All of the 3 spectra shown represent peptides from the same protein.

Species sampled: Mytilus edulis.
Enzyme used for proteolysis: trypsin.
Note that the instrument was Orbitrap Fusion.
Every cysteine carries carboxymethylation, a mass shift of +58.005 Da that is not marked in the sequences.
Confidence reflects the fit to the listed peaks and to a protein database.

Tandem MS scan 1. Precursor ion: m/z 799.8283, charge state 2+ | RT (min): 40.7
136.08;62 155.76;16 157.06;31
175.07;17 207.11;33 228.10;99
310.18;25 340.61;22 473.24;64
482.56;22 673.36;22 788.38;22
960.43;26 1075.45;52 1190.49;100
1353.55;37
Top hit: SSAYDDGDDSIYYK
Est. probability: 0.99
Peak identities: 1190.49 (y10); 228.10 (b3-H2O); 473.24 (y3); 136.08 (Y immonium); 1075.45 (y9); 1353.55 (y11); 157.06 (b2-H2O); 960.43 (y8); 310.18 (y2); 673.36 (y5); 788.38 (y6); 175.07 (b2)

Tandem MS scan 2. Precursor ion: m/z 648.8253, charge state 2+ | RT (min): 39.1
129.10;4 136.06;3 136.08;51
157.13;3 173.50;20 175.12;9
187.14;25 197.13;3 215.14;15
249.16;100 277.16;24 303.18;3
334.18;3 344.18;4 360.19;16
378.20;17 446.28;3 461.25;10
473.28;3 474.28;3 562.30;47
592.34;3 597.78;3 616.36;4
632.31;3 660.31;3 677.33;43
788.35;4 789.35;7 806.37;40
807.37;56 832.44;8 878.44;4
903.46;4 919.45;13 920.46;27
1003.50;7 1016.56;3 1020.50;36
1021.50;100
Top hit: YITLEN[+0.9840]TSAQR
Est. probability: 0.99
Peak identities: 249.16 (a2); 136.08 (Y immonium); 562.30 (y5); 677.33 (y6); 806.37 (y7); 1020.50 (y9); 187.14 (internal IT-CO); 277.16 (b2); 378.20 (b3); 360.19 (b3-H2O); 215.14 (internal IT); 919.45 (y8); 461.25 (y4); 175.12 (y1); 788.35 (y7-H2O); 344.18 (internal TLE); 303.18 (y2); 197.13 (internal IT-H2O); 473.28 (b4-H2O)

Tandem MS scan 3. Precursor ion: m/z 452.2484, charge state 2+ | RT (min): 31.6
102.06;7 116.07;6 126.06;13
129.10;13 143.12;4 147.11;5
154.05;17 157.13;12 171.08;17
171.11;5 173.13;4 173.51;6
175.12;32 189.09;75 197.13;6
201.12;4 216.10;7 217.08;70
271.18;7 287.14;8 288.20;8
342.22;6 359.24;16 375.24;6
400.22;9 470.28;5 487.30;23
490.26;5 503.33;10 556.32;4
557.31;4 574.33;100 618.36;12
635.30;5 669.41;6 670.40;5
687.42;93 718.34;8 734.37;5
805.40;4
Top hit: SELSQAIR
Est. probability: 0.99
Peak identities: 574.33 (y5); 687.42 (y6); 189.09 (a2); 217.08 (b2); 175.12 (y1); 487.30 (y4); 359.24 (y3); 400.22 (y7-NH3^2+); 288.20 (y2); 287.14 (internal SQA); 216.10 (internal SQ); 102.06 (E immonium); 271.18 (y2-NH3); 342.22 (y3-NH3); 669.41 (y6-H2O); 670.40 (y6-NH3); 470.28 (y4-NH3); 556.32 (y5-H2O); 173.13 (internal LS-CO); 201.12 (internal LS); 557.31 (y5-NH3)

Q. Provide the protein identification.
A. Uncharacterized protein (MEDL_48358, A0A8S3TQ41).

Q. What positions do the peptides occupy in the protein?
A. SSAYDDGDDSIYYK (19-32), SELSQAIR (312-319), YITLENTSAQR (1223-1233).

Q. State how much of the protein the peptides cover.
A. In residues: 33 of 1320, or 2%.